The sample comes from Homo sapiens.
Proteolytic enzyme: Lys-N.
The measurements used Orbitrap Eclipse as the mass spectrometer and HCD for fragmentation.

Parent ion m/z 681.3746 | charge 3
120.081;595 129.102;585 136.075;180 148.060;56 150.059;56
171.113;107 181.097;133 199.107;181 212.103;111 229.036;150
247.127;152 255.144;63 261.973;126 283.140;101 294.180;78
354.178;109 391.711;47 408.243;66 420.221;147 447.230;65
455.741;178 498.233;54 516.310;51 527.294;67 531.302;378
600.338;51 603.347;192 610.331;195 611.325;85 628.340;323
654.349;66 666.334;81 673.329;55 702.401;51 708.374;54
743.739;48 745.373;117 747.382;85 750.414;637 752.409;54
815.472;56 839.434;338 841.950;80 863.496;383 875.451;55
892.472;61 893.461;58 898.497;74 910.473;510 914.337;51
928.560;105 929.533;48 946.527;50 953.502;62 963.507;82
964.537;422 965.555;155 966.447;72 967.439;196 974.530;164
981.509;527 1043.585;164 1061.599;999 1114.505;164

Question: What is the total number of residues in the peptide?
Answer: Number of residues: 20.

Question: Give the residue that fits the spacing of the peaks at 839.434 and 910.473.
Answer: The gap equals 71.039 and corresponds to alanine (A), which has a residue mass of 71.037.

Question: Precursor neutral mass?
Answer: It is 2041.102 Da, since (m/z − 1.00728) × 3 gives that value.

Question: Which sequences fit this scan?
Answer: {"KAQQATPGGAAPTIFSRILD": 0.99}

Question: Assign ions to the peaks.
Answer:
120.081  imm F
171.113  int TP-CO
181.097  int TP-H2O
199.107  int TP
212.103  int PGG
247.127  y2
255.144  b5-H2O++
283.140  int PGGA
354.178  int PGGAA
391.711  b8++
420.221  b9++
447.230  b10-NH3++
455.741  b10++
516.310  y4
527.294  b5
531.302  y9++
603.347  y5
610.331  b6-H2O
628.340  b6
708.374  b7-NH3
750.414  y6
839.434  b9
841.950  b17++
863.496  y7
892.472  b10-H2O
898.497  b18++
910.473  b10
946.527  y8-H2O
963.507  b11-H2O
964.537  y8
981.509  b11
1043.585  y9-H2O
1061.599  y9

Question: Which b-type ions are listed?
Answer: b5, b6, b8, b9, b10, b11, b17 and b18.